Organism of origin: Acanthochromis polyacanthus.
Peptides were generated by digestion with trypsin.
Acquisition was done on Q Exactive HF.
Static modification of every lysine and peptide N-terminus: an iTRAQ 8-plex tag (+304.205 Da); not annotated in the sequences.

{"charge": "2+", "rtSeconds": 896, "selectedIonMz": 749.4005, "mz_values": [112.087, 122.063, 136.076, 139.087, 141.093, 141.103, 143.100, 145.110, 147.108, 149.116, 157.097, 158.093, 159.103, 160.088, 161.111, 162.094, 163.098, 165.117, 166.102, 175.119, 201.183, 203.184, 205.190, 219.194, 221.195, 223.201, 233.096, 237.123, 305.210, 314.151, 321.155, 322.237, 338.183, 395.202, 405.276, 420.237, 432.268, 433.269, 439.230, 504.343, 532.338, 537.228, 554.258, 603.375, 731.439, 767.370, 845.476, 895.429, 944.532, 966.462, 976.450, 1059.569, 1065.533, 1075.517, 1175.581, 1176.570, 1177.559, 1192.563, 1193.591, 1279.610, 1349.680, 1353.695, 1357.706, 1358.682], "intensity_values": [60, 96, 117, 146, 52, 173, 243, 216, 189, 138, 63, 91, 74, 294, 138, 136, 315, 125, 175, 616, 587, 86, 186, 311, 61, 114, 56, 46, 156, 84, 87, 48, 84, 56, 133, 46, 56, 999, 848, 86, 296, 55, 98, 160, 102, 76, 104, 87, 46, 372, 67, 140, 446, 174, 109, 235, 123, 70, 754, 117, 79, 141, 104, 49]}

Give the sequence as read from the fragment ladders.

The precursor, m/z 749.4005 with charge state 2+, has neutral mass 1496.786 Da.

Reading from the C-terminal end, the y series starts at water plus a proton (19.018):
y1 175.119: +156.101 = R
y2 338.183: +163.064 = Y
y3 439.230: +101.047 = T
y4 554.258: +115.028 = D
y6 767.370: +213.112 = tentatively G + R, or N + V, order unknown
y7 895.429: +128.059 = Q
y8 966.462: +71.033 = A
y9 1065.533: +99.071 = V
The gap from the last y ion to the whole peptide (MH+) is 432.26, which corresponds to Q with the terminal +304.21

b-ion ladder, read starting at the N-terminus, from a single proton (1.007):
b1 433.269: +432.262 = Q with the terminal +304.21
b2 532.338: +99.069 = V
b3 603.375: +71.037 = A
b4 731.439: +128.064 = Q
b5 845.476: +114.037 = N
b6 944.532: +99.056 = V
b7 1059.569: +115.037 = D
Last b ion to whole peptide (MH+, less water): 420.21 = a gap that this step does not resolve

The matched peptide is QVAQNVDTYR, calculated mass 1496.789 Da.

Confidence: near certain, 99%
Annotated peaks: 175.119 = y(1), 338.183 = y(2), 439.230 = y(3), 554.258 = y(4), 767.370 = y(6), 895.429 = y(7), 966.462 = y(8), 1065.533 = y(9), 433.269 = b(1), 532.338 = b(2), 603.375 = b(3), 731.439 = b(4), 845.476 = b(5), 944.532 = b(6), 1059.569 = b(7), 158.093 = y(1)-17, 321.155 = y(2)-17, 537.228 = y(4)-17, 405.276 = a(1), 504.343 = a(2), 112.087 = imm(R-17), 136.076 = imm(Y)